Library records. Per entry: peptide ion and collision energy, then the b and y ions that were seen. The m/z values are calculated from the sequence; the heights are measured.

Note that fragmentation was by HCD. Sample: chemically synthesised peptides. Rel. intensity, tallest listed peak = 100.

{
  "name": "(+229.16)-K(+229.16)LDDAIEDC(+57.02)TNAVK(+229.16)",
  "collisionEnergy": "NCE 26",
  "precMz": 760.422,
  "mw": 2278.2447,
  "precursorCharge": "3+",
  "m_z": [294.218,350.760,376.276,381.240,408.273,461.255,465.787,475.344,501.305,518.768,546.381,557.847,583.290,587.428,622.369,660.424,679.882,759.897,810.421,815.539,867.443,902.961,921.503,930.566,952.495,1001.603,1036.529,1114.687,1165.572,1243.730,1278.656,1349.693,1358.757,1464.720],
  "rel_int": [3,5,74,2,56,4,100,57,38,1,34,58,1,2,58,41,87,28,22,3,24,28,18,4,12,4,12,5,11,4,2,9,4,5],
  "label": ["b1++","b2++","y1+","y5++","b3++","y6++","b4++","y2+","b5++","y7++","y3+","b6++","y8++","b1+","b7++","y4+","b8++","b9++","b10++","b3+","b11++","b12++","y6+","b4+","b13++","b5+","y7+","b6+","y8+","b7+","y9+","y10+","b8+","y11+"]
}

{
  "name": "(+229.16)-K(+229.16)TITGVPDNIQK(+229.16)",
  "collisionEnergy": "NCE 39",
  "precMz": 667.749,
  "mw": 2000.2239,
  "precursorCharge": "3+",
  "m_z": [294.218,344.742,376.276,401.284,451.807,472.274,480.318,504.334,529.852,578.379,587.428,617.418,635.892,688.476,692.914,731.461,801.560,846.488,902.608,943.541,959.629,1058.697,1270.777,1384.820],
  "rel_int": [13,36,65,36,56,2,100,67,21,2,30,21,10,20,4,26,17,16,20,33,51,15,3,2],
  "label": ["b1++","b2++","y1+","b3++","b4++","y6++","b5++","y2+","b6++","b7++","b1+","y3+","b8++","b2+","b9++","y4+","b3+","y5+","b4+","y6+","b5+","b6+","b8+","b9+"]
}

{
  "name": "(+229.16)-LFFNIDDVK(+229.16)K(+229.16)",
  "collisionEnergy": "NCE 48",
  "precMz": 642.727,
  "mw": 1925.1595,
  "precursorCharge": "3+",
  "m_z": [343.254,367.270,376.276,416.805,474.318,490.323,531.832,588.374,637.391,645.395,718.929,733.534,751.434,832.602,864.518,947.629,979.545,1062.656,1094.572,1175.740,1193.640],
  "rel_int": [100,4,49,25,12,48,2,1,16,2,2,5,21,4,3,3,6,3,9,1,1],
  "label": ["b1+","y2++","y1+","y3++","y4++","b2+","y5++","y6++","b3+","y7++","y8++","y2+","b4+","y3+","b5+","y4+","b6+","y5+","b7+","y6+","b8+"]
}

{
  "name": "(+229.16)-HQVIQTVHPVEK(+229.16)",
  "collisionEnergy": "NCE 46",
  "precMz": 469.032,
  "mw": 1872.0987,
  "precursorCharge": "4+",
  "m_z": [184.118,248.147,297.682,351.223,354.224,367.229,376.276,419.753,495.288,505.318,594.356,604.387,701.440,707.440,835.499,838.498],
  "rel_int": [15,39,12,4,3,100,39,2,68,51,29,29,61,9,3,1],
  "label": ["b1++","b2++","b3++","y4++","b4++","b1+","y1+","y5++","b2+","y2+","b3+","y3+","y4+","b4+","b5+","y5+"]
}

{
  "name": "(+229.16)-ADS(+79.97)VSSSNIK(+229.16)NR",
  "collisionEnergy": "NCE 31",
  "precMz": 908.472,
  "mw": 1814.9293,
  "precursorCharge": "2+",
  "m_z": [175.119,289.162,301.207,416.234,567.825,617.359,646.420,759.504,873.547,960.579,1047.611,1134.643,1233.711,1400.710],
  "rel_int": [27,7,23,100,6,7,7,6,7,12,11,30,25,8],
  "label": ["y1+","y2+","b1+","b2+","y8++","y9++","y3+","y4+","y5+","y6+","y7+","y8+","y9+","y10+"]
}

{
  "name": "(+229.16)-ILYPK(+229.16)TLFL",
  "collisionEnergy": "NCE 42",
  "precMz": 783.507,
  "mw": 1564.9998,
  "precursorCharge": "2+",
  "m_z": [279.170,343.254,456.338,537.360,587.884,619.402,644.426,716.454,717.960,850.560,947.613,1110.676,1223.760],
  "rel_int": [3,100,90,13,17,48,9,1,2,4,35,8,5],
  "label": ["y2+","b1+","b2+","b5++","b6++","b3+","b7++","b4+","b8++","y5+","y6+","y7+","y8+"]
}

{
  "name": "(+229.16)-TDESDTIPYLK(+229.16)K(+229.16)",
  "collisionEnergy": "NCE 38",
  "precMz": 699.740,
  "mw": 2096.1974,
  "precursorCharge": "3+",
  "m_z": [331.218,367.270,376.276,423.812,446.245,505.344,553.871,575.287,610.413,660.936,662.319,718.450,733.534,761.966,777.346,826.487,846.618,878.394,884.001,991.478,1009.681,1106.734,1251.594,1364.678],
  "rel_int": [9,4,24,10,29,4,100,14,6,14,7,3,13,4,50,5,10,41,3,21,7,41,2,2],
  "label": ["b1+","y2++","y1+","y3++","b2+","y4++","y5++","b3+","y6++","y7++","b4+","y8++","y2+","y9++","b5+","y10++","y3+","b6+","y11++","b7+","y4+","y5+","b9+","b10+"]
}

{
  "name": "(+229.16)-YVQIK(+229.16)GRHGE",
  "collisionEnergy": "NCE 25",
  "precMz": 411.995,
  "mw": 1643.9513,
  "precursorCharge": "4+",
  "m_z": [148.060,205.082,393.234,435.280,456.764,480.966,492.302,499.973,513.306,555.263,577.336,620.361],
  "rel_int": [6,6,44,12,100,19,50,25,81,31,25,38],
  "label": ["y1+","y2+","b1+","b7+++","y6++","b8+++","b2+","b9+++","y7++","y5+","y8++","b3+"]
}

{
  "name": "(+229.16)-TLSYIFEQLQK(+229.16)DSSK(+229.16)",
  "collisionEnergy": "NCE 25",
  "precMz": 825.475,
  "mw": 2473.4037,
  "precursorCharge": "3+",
  "m_z": [331.218,376.276,444.302,463.308,511.816,531.334,550.340,575.845,632.387,665.367,694.397,696.417,760.938,807.481,834.472,891.014,905.529,954.550,963.043,1006.559,1022.625,1050.075,1083.592,1211.651,1324.735],
  "rel_int": [15,13,17,6,14,11,65,17,11,19,12,35,15,17,18,18,24,8,100,10,8,9,14,6,4],
  "label": ["b1+","y1+","b2+","y2+","y5++","b3+","y3+","y6++","y7++","y4+","b4+","y8++","y9++","b5+","y10++","y11++","b11++","b6+","b12++","b13++","y5+","b14++","b7+","b8+","b9+"]
}

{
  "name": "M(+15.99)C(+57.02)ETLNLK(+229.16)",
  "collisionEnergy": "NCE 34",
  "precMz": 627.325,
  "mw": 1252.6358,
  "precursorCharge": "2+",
  "m_z": [308.073,376.276,437.116,489.360,538.164,603.403,716.487,817.534,946.577],
  "rel_int": [53,74,29,44,18,100,46,52,24],
  "label": ["b2+","y1+","b3+","y2+","b4+","y3+","y4+","y5+","y6+"]
}

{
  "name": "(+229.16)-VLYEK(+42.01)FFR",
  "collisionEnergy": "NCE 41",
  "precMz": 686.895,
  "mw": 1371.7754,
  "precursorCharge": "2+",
  "m_z": [175.119,322.187,329.239,442.323,469.256,605.386,639.361,734.429,768.404,904.534,931.467,1044.551,1051.603],
  "rel_int": [92,17,100,76,15,50,52,63,19,53,27,44,9],
  "label": ["y1+","y2+","b1+","b2+","y3+","b3+","y4+","b4+","y5+","b5+","y6+","y7+","b6+"]
}

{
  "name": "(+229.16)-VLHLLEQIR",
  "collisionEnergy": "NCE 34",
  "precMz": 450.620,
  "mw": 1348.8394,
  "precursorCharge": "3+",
  "m_z": [175.119,288.203,290.194,329.239,329.698,346.736,403.279,416.262,442.323,454.769,467.800,531.829,545.304,579.382,658.388,692.466,771.472],
  "rel_int": [12,4,100,21,1,24,4,15,97,4,6,4,52,58,72,3,24],
  "label": ["y1+","y2+","b3++","b1+","y5++","b4++","b5++","y3+","b2+","y7++","b6++","b7++","y4+","b3+","y5+","b4+","y6+"]
}